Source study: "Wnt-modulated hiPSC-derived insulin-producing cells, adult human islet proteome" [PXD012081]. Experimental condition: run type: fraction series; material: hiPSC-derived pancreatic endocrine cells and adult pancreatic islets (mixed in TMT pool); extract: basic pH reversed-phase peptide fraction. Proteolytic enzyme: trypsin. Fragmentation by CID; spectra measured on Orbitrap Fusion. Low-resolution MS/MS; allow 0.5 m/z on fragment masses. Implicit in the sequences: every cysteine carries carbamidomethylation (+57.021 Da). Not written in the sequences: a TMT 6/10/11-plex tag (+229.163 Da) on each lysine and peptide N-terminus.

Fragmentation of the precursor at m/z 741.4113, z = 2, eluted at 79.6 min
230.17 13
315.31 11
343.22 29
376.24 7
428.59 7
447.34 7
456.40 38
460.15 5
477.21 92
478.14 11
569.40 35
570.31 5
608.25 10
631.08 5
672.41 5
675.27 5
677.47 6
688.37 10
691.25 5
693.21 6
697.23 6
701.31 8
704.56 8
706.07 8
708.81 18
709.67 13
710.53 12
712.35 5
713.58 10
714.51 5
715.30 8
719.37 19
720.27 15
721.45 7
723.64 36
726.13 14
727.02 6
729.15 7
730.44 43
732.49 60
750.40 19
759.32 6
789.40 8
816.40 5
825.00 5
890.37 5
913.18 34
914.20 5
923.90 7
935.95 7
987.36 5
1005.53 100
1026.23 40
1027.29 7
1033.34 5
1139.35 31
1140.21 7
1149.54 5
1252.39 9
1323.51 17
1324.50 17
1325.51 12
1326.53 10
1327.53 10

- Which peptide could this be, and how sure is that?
  LILYGTDGSGTR
Confidence in the match: 0.99
Lower-ranked matches: none

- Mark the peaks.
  {"315.31": "a1", "343.22": "b1", "456.40": "b2", "460.15": "y5-17", "477.21": "y5", "478.14": "y5 isotope", "569.40": "b3", "675.27": "y7-18", "693.21": "y7", "704.56": "a4", "750.40": "y8", "789.40": "b5", "890.37": "b6", "913.18": "y9", "914.20": "y9 isotope", "1005.53": "b7", "1026.23": "y10", "1027.29": "y10 isotope", "1139.35": "y11", "1140.21": "y11 isotope", "1149.54": "b9"}

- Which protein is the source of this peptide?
  Glucosaminyl-phosphatidylinositol-acyltransferase PIGW (PIGW, Q7Z7B1), residues 284 to 295.

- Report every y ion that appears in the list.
  y5, y7, y8, y9, y10 and y11.

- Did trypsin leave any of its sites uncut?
  None.

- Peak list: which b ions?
  b1, b2, b3, b5, b6, b7 and b9.